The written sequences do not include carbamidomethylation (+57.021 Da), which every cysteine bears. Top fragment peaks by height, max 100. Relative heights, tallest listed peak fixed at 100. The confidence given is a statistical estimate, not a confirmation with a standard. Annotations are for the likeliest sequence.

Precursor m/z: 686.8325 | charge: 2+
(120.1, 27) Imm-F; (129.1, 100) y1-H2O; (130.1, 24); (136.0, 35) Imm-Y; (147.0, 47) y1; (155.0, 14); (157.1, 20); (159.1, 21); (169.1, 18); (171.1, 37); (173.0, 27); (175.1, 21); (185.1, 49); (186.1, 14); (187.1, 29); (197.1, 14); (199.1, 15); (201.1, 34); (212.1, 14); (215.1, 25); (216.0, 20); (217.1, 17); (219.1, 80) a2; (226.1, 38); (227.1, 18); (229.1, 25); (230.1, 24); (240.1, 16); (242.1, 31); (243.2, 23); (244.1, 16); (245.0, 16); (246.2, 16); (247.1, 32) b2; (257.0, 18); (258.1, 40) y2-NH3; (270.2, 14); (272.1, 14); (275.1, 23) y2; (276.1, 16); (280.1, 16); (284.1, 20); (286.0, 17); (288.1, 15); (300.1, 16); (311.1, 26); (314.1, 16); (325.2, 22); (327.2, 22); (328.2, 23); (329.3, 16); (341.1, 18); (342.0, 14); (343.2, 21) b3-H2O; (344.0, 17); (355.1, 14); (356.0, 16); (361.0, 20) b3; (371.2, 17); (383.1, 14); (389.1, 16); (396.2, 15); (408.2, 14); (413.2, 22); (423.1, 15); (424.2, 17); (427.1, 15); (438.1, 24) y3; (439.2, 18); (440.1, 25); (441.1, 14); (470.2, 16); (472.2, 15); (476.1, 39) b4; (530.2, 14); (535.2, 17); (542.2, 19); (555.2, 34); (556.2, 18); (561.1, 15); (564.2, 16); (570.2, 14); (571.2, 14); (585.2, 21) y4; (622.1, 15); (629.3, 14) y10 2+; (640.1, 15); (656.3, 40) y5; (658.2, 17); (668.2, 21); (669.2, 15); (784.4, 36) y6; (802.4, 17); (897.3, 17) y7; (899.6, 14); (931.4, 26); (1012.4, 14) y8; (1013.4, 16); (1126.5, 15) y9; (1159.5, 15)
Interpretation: DMNDIKAFYQK (99%)
Formula: C61H93N15O19S | Calculated monoisotopic mass: 1371.6493 Da | Precursor error: +0.8 ppm | Matched intensity: 29% | Protein: Annexin A1 (ANXA1, P04083) | Location: 307-317 | Taxon: Homo sapiens | Observed mass: 1371.650 Da | Specificity: one end was not made by the enzyme

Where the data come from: Sample origin: Homo sapiens. The digest was prepared with trypsin. Low-resolution MS/MS; allow 0.5 m/z on fragment masses.